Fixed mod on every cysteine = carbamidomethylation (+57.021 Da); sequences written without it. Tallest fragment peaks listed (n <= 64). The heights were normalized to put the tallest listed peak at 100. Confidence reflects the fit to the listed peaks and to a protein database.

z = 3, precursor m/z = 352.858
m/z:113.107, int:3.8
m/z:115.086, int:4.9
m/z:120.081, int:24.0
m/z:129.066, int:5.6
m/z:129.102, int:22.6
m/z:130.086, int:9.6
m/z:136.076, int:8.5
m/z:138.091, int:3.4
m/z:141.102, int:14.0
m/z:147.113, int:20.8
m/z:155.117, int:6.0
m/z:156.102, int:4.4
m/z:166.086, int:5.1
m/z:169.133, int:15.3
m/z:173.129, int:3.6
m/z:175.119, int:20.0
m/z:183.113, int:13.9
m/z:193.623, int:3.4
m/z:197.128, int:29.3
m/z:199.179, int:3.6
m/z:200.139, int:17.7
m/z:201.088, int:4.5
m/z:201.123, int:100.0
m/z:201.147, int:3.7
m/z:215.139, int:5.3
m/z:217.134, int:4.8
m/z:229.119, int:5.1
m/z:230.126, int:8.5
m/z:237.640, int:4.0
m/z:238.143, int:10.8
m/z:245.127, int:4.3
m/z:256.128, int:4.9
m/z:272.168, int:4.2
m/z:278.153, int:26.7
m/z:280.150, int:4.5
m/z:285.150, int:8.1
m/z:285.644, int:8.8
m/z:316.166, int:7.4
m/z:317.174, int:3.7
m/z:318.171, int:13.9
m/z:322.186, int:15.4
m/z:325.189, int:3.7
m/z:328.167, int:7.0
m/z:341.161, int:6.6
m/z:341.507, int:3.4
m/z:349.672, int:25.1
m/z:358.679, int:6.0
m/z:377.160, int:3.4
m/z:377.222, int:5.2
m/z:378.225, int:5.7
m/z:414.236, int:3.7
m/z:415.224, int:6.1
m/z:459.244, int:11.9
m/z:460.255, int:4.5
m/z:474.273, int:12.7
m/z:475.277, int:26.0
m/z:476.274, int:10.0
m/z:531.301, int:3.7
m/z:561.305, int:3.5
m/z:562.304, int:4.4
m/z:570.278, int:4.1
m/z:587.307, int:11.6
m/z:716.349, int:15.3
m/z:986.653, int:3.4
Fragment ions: 120.08 = imm(F) | 175.12 = y1 | 200.14 = a2 | 230.13 = y3++ | 285.64 = y4-NH3++ | 322.19 = y2 | 349.67 = y5-H2O++ | 358.68 = y5++ | 415.22 = y6++ | 459.24 = y3 | 570.28 = y4-NH3 | 587.31 = y4 | 716.35 = y5
Likeliest peptide: NLIEQHFR, confident, 99%
Calculated mass: 1055.5512 Da; Explained intensity: 26%; Cleavages seen: 6 of 7; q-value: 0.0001; Protein: Glutamate synthase [NADPH] large chain (gltB, Q1LI91); Residues: 1571-1578; Species: Cupriavidus metallidurans; Measured neutral mass: 1055.552 Da

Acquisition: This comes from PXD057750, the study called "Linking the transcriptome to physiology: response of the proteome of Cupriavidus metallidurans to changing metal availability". Species: Cupriavidus metallidurans CH34. Sample details: medium: Tris-buffered mineral salt medium with sodium gluconate. The proteins were cleaved with trypsin. Instrument: Orbitrap Exploris 480, HCD.